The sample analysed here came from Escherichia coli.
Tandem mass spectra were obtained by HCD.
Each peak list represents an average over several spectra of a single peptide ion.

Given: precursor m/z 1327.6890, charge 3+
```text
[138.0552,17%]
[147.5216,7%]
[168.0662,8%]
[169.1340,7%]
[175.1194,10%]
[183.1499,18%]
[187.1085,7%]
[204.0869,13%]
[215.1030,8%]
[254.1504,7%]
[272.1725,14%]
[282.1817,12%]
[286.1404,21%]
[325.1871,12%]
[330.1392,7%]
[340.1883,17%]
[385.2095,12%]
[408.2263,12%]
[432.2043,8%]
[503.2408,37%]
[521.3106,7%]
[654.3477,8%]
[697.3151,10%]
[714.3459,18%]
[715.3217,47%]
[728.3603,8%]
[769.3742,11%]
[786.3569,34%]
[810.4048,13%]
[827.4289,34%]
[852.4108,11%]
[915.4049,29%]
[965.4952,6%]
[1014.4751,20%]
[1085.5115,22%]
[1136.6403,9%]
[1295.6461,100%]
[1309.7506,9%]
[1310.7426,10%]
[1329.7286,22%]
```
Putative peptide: DVAVSNQLPLVEPEIVPVGATIDDTLPIAVEAPDAC(cam)PR (prob. 90%)
Chemical formula: C175H286N44O59S | Calculated monoisotopic mass: 3980.0452 Da | Matched intensity: 75% | Bond coverage: 16 of 37
Annotated peaks:
- y12, 1295.65
- y6, 715.32
- y4, 503.24
- y7, 786.36
- b8, 827.43
- y8, 915.40
- y10, 1085.51
- b3, 286.14
- y9, 1014.48
- b7, 714.35
- internal-PEI, 340.19
- y2, 272.17
- b8-NH3, 810.40
- internal-PIA, 282.18
- b4, 385.21
- internal-PVGA, 325.19
- b7-NH3, 697.32
- y1, 175.12
- b11, 1136.64
- y3, 432.20
- b2, 215.10
- a2, 187.11
- internal-SNQ, 330.14
- internal-PVG, 254.15